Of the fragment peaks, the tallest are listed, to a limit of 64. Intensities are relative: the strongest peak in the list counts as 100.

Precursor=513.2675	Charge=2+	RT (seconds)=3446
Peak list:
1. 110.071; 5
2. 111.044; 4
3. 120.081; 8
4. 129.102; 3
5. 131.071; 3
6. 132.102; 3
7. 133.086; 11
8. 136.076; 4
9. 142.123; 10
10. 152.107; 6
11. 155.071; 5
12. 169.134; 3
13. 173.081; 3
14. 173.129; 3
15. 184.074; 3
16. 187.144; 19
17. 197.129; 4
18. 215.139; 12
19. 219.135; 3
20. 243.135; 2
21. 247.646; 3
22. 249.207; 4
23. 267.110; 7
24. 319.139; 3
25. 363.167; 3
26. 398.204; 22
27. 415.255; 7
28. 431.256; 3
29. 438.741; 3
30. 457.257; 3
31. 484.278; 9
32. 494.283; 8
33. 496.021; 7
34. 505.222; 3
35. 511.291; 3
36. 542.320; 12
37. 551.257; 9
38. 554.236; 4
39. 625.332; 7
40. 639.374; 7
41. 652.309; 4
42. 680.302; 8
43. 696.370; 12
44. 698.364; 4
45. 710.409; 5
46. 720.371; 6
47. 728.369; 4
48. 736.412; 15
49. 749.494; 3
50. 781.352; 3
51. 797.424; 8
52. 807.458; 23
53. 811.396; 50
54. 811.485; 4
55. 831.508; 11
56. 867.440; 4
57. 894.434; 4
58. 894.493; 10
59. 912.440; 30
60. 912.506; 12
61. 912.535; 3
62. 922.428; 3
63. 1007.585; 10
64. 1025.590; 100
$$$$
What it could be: {"LTDANIHEL": "near certain"}
Calculated monoisotopic mass: 1024.5189 Da
Cleavages seen: 7 of 8
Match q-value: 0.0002
Neutral mass: 1024.520 Da
Residues the ladder does not order: H7-E8
Assignments: 132.102: y1+, 398.204: y3+, 511.291: y4+, 625.332: y5+, 696.370: y6+, 811.396: y7+, 912.440: y8+, 215.139: b2+, 894.434: b8+, 243.135: y2-H2O+, 197.129: b2-H2O+, 187.144: a2+, 110.071: imm(H)

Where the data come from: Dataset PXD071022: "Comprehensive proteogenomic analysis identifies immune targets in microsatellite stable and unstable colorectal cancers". In terms of species, the sample is from Homo sapiens. Sample details: material: primary tumor tissue (colon); clinical group: gastrointestinal stromal tumor; extract: HLA class I peptides (W6/32 immunoprecipitation). Protease digestion: not performed. Data acquired on Orbitrap Ascend.